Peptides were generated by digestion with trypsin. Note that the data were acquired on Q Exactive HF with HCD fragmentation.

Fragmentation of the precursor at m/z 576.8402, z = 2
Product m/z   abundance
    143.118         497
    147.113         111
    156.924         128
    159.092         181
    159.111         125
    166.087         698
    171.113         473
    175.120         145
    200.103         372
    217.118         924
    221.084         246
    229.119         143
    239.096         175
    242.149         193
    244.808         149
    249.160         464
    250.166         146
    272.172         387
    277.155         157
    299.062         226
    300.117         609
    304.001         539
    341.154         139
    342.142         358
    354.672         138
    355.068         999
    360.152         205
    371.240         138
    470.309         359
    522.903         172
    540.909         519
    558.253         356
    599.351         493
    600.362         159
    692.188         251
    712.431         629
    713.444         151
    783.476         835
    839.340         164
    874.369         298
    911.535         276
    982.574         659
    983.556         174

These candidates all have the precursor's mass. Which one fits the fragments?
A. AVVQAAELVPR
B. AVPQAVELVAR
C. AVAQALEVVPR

The answer is C.

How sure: 0.99
What each peak is: y1 at 175.120 | y2 at 272.172 | y3 at 371.240 | y4 at 470.309 | y5 at 599.351 | y6 at 712.431 | y7 at 783.476 | y8 at 911.535 | y9 at 982.574 | b2 at 171.113 | b3 at 242.149 | a2 at 143.118